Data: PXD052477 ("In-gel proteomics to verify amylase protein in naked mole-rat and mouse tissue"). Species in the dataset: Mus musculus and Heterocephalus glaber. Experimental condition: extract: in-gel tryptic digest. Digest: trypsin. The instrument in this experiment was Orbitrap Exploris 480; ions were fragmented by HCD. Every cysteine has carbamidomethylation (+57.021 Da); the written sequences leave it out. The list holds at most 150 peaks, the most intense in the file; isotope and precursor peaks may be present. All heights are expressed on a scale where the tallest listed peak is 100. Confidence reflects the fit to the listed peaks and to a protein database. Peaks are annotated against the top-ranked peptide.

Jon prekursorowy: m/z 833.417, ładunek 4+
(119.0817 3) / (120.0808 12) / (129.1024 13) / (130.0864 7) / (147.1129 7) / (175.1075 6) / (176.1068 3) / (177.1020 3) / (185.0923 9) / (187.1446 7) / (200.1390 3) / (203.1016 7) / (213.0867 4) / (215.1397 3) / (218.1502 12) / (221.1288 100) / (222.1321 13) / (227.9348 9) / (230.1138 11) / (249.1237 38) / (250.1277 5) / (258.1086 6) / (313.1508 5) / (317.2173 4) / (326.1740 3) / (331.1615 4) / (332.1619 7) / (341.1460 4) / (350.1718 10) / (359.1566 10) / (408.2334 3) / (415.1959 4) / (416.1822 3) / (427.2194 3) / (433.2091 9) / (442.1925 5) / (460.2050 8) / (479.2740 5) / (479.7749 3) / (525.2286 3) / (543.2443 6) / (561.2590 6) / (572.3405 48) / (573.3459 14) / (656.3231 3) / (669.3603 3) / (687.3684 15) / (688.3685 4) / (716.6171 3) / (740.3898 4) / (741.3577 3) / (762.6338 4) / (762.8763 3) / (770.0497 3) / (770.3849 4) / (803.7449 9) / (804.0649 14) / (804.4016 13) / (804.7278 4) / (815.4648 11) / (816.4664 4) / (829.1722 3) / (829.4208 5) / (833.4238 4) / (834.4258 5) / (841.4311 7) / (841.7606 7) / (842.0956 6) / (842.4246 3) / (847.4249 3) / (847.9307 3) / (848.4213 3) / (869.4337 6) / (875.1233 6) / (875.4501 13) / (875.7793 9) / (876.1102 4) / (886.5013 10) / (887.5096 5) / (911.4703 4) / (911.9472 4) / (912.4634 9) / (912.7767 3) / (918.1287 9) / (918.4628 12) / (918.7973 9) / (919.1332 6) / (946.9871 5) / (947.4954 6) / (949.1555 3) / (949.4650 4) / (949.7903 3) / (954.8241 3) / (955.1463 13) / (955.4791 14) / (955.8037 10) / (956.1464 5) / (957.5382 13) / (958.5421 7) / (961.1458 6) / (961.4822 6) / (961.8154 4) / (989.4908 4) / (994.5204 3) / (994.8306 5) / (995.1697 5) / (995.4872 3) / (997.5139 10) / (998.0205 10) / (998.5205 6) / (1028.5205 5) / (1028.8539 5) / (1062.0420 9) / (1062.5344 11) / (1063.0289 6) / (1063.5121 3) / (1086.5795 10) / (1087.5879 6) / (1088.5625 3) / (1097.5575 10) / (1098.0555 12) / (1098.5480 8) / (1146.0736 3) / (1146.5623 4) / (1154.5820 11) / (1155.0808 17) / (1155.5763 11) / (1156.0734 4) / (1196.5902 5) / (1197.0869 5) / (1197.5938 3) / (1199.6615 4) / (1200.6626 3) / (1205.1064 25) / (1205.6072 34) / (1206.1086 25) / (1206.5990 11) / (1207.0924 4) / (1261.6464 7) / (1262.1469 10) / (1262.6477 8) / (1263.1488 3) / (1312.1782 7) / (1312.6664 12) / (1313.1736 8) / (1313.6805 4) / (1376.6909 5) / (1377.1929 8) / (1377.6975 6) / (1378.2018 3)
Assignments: 120.0808: immonium F, 129.1024: y1-H2O, 130.0864: y1-NH3, 147.1129: y1, 175.1075: internal-TT-CO, 185.0923: internal-PS, 187.1446: internal-TI-CO, 200.1390: y2-H2O, 203.1016: internal-TT, 213.0867: internal-DP, 215.1397: internal-TI, 218.1502: y2, 221.1288: a2, 222.1321: a2 isotope, 230.1138: internal-TQ, 249.1237: b2, 250.1277: b2 isotope, 258.1086: internal-QE, 313.1508: internal-TTQ-H2O, 317.2173: y3, 331.1615: internal-TTQ, 332.1619: b3-H2O, 341.1460: internal-TQE-H2O, 350.1718: b3, 359.1566: internal-TQE, 408.2334: y8^2+, 433.2091: b4-H2O, 460.2050: internal-TTQE, 479.2740: y10^2+, 479.7749: y10^2+ isotope, 572.3405: y6, 573.3459: y6 isotope, 669.3603: y7-H2O, 687.3684: y7, 688.3685: y7 isotope, 770.0497: y21^3+, 770.3849: y21^3+ isotope, 803.7449: y22^3+, 815.4648: y8, 816.4664: y8 isotope, 841.4311: y23^3+, 841.7606: y23^3+ isotope, 842.0956: y23^3+ 2nd isotope, 842.4246: y23^3+ 3rd isotope, 847.4249: y15^2+, 847.9307: y15^2+ isotope, 875.1233: y24^3+, 875.4501: y24^3+ isotope, 875.7793: y24^3+ 2nd isotope, 876.1102: y24^3+ 3rd isotope, 886.5013: y9, 887.5096: y9 isotope, 911.4703: y16^2+, 918.1287: y25^3+, 918.4628: y25^3+ isotope, 918.7973: y25^3+ 2nd isotope, 919.1332: y25^3+ 3rd isotope, 946.9871: y17^2+, 947.4954: y17^2+ isotope, 957.5382: y10, 958.5421: y10 isotope, 997.5139: y18^2+, 998.0205: y18^2+ isotope, 998.5205: y18^2+ 2nd isotope, 1062.0420: y19^2+, 1062.5344: y19^2+ isotope, 1063.0289: y19^2+ 2nd isotope, 1086.5795: y11, 1087.5879: y11 isotope, 1088.5625: y20-H2O^2+, 1097.5575: y20^2+, 1098.0555: y20^2+ isotope, 1098.5480: y20^2+ 2nd isotope, 1146.0736: y21-NH3^2+, 1154.5820: y21^2+, 1155.0808: y21^2+ isotope, 1155.5763: y21^2+ 2nd isotope, 1156.0734: y21^2+ 3rd isotope, 1196.5902: y22-NH3^2+, 1197.0869: y22-NH3^2+ isotope, 1197.5938: y22-NH3^2+ 2nd isotope, 1199.6615: y12, 1200.6626: y12 isotope, 1205.1064: y22^2+, 1205.6072: y22^2+ isotope, 1206.1086: y22^2+ 2nd isotope, 1261.6464: y23^2+, 1262.1469: y23^2+ isotope, 1262.6477: y23^2+ 2nd isotope, 1263.1488: y23^2+ 3rd isotope, 1312.1782: y24^2+, 1376.6909: y25^2+, 1377.1929: y25^2+ isotope, 1377.6975: y25^2+ 2nd isotope, 1378.2018: y25^2+ 3rd isotope
Potential peptides: {"TFTTQETITNAETAKEW(+31.99)FLEAAKDPSAVAK": 0.85}
Molecular formula: C147H228N36O52 | Share of listed intensity explained: 76% | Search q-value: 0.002 | Residues the ladder does not order: T1-F2, T4-Q5, E16-F18, P25-A27